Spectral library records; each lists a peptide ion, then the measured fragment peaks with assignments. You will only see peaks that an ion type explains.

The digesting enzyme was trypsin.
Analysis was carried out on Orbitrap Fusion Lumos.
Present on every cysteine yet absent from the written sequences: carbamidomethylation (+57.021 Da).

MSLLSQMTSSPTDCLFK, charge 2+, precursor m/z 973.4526
101.071 7 imm(Q)
104.052 8 imm(M)
120.080 5 imm(F)
147.112 6 y1
191.083 7 a2
201.068 24 b2-H2O
219.079 25 b2
294.180 18 y2
314.154 100 b3-H2O
329.180 8 int LSQ
332.163 39 b3
407.266 7 y3
474.167 6 int PTDC
567.297 39 y4
587.247 11 int PTDCL
682.322 13 y5
880.419 79 y7
967.451 40 y8
1054.474 22 y9
1155.523 28 y10
1286.574 29 y11
1501.672 30 y13
Match confidence: 99%

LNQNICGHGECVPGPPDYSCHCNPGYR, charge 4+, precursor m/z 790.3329
101.071 3 imm(Q)
110.071 5 imm(H)
133.042 5 imm(C(cam))
175.119 34 y1
200.139 5 a2
211.107 6 b2-NH3
228.133 10 b2
310.138 3 int PPD
464.210 7 int PGPPD
470.236 3 b4
492.261 15 y4
592.921 3 y15+++
606.302 14 y5
766.325 14 y6
803.317 4 y13-NH3++
840.333 14 y14++
880.336 3 y15-NH3++
903.386 10 y7
1063.424 5 y8
1150.443 14 y9
1313.512 14 y10
1525.583 47 y12
1622.652 21 y13
1776.716 100 y15
Match confidence: 99%

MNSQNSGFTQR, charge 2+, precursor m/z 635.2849
101.071 3 imm(Q)
104.053 42 imm(M)
158.093 3 y1-NH3
174.087 3 int NS-CO
175.118 17 y1
198.087 4 int SQ-H2O
202.083 9 int NS
216.098 11 int SQ
218.095 5 a2
229.063 18 b2-NH3
230.111 3 int TQ
246.090 37 b2
303.177 11 y2
312.130 5 int NSQ-H2O
315.112 8 b3-H2O
316.095 7 b3-NH3
330.140 5 int NSQ
333.122 17 b3
387.197 4 y3-NH3
404.225 25 y3
504.233 4 y9-NH3++
551.291 10 y4
608.315 59 y5
677.328 6 y6-H2O
695.346 62 y6
791.379 4 y7-H2O
792.361 18 y7-NH3
809.388 100 y7
919.434 9 y8-H2O
920.413 25 y8-NH3
937.443 38 y8
1006.468 5 y9-H2O
1024.478 94 y9
1121.492 5 y10-NH3
1138.524 11 y10
Match confidence: 99%